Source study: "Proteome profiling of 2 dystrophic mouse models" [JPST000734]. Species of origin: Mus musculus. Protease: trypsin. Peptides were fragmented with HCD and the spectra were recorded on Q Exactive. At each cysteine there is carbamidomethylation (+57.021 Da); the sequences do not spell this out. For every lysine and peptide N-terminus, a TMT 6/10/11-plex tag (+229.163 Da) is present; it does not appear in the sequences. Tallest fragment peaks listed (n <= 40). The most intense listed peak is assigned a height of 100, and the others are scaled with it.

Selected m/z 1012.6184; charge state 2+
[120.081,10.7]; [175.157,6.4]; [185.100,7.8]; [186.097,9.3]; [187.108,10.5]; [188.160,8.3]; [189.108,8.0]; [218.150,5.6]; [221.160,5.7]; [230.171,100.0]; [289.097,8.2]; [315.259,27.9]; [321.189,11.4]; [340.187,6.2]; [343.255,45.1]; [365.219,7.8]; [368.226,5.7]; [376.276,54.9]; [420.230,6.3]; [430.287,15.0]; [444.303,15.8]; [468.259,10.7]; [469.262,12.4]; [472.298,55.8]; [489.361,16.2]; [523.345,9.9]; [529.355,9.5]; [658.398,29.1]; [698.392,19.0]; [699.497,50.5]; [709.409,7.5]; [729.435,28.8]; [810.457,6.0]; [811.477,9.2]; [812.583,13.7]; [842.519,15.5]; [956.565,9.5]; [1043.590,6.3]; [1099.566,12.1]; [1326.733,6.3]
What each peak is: {"376.28": "y1 +K", "489.36": "y2 +L", "699.50": "y4 +PL", "812.58": "y5 +L", "343.26": "b1 +L", "472.30": "b2 +E", "698.39": "b4 +PE", "811.48": "b5 +L", "1099.57": "b7 +CQ", "315.26": "a1", "444.30": "a2", "289.10": "internal-CQ", "340.19": "internal-PEL", "230.17": "intact tag"}
Top hit: LEPELCQILPLLK (0.99)
Elemental formula: C88[13C]8H164N18[15N]2O24S; Theoretical neutral mass: 2023.2157 Da; Explained intensity: 62%; Bonds covered: 9 of 12; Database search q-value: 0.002; Protein match: Toll-like receptor 3 (Tlr3, Q99MB1); Species: Mus musculus; Measured neutral mass: 2023.222 Da